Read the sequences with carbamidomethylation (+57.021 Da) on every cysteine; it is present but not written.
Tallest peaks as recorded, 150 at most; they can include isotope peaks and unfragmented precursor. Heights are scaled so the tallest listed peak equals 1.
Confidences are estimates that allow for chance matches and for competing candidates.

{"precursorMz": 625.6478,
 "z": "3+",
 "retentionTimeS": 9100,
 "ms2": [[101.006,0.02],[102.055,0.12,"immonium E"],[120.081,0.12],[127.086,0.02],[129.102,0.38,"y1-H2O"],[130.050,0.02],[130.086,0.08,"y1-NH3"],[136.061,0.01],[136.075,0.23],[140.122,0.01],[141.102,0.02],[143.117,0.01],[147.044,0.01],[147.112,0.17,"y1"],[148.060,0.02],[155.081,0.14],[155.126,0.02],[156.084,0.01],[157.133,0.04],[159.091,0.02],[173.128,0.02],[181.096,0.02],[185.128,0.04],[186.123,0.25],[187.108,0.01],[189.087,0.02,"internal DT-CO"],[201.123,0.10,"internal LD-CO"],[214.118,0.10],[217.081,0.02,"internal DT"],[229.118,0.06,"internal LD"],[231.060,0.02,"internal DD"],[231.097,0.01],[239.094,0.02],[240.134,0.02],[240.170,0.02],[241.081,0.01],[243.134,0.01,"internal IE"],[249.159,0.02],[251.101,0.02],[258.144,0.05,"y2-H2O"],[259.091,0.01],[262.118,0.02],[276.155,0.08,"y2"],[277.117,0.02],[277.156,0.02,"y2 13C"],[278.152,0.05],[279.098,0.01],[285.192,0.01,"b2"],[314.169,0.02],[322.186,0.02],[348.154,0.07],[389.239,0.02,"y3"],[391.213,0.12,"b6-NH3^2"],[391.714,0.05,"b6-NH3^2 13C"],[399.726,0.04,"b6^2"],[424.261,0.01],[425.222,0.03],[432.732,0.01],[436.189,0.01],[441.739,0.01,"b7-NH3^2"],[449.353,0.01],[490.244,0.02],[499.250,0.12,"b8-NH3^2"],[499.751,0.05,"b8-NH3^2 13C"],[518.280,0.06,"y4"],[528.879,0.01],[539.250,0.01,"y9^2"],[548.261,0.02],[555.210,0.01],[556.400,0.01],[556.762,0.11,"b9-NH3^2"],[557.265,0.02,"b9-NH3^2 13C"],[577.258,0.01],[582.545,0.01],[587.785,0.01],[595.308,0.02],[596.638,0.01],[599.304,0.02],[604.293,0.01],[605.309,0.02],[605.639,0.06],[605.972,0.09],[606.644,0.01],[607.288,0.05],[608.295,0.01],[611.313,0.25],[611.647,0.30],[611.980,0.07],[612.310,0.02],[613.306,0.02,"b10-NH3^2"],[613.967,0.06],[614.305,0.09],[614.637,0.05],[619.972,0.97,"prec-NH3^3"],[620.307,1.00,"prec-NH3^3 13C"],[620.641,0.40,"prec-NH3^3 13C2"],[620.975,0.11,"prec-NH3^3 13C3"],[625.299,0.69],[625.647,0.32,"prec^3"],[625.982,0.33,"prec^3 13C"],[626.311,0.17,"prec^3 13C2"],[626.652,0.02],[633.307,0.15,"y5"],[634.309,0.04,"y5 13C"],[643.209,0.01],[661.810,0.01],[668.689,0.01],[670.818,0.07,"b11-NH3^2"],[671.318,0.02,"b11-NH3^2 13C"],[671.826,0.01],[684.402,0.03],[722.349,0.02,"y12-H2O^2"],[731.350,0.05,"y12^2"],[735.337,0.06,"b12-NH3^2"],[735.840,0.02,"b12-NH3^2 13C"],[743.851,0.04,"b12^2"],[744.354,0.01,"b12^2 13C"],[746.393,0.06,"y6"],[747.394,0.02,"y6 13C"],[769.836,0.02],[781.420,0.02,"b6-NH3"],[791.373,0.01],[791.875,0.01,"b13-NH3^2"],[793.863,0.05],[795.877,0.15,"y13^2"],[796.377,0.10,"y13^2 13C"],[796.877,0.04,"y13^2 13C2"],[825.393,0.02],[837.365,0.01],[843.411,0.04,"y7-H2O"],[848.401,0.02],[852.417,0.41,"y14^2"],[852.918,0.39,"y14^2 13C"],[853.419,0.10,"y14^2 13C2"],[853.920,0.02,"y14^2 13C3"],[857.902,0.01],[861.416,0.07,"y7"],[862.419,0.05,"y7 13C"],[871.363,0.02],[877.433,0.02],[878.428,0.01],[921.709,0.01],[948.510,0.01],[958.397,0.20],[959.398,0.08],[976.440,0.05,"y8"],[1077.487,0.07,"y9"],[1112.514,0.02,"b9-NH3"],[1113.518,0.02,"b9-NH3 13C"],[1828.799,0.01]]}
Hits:
- [+43.0058]-KIERLDTDDLDEIEK - 0.99
Elemental formula: C78H131N21O32
Mass error: -2.8 ppm
Share of listed intensity explained: 63%
Observed mass: 1873.922 Da

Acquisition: Taxonomy: Homo sapiens. The sample: material: cells; strain: 143B.TK- and its rho0 derivative (mixed); method: SILAC labelling, Q Exactive; silac mix: rho0 cells versus parental 143B.TK- cells; fraction: pH 3. Peptides were generated by digestion with trypsin. Peptide fragmentation: HCD.